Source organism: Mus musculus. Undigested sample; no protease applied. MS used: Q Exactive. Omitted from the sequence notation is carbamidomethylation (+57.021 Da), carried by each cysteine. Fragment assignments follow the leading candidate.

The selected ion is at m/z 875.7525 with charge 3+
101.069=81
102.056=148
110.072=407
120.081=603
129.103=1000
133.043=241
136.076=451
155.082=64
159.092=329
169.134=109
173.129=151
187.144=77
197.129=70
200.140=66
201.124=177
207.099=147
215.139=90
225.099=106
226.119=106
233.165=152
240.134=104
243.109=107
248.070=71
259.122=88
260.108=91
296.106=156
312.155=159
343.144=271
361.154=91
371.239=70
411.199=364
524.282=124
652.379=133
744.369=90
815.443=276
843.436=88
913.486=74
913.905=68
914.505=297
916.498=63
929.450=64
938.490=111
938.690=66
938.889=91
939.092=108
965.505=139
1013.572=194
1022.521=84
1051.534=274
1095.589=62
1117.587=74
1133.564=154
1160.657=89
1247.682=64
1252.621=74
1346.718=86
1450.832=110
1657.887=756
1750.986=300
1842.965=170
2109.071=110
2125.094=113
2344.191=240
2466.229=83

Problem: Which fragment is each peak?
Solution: 110.072: immonium H; 120.081: immonium F; 133.043: immonium C(cam); 136.076: immonium Y; 159.092: immonium W; 169.134: internal-PV-CO; 173.129: a2; 197.129: internal-PV; 201.124: b2; 225.099: y2-H2O; 226.119: internal-QP; 243.109: y2; 248.070: internal-SC; 312.155: internal-PVD; 343.144: b3-H2O; 361.154: b3; 411.199: y4; 524.282: y5; 652.379: y6; 744.369: internal-PVDWFV; 815.443: y7; 914.505: y8; 965.505: y17^2; 1013.572: y9; 1051.534: y19^2; 1160.657: y10; 1346.718: y11; 1657.887: y14; 1842.965: y16

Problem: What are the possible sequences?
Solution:
- LSCYGDSGQPVDWFVVYKLPAHS	firm, 99%

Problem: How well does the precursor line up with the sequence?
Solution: The error is -0.5 ppm relative to the theoretical m/z of 875.7529.

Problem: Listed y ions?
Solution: y2, y4, y5, y6, y7, y8, y9, y10, y11, y14, y16, y17 and y19.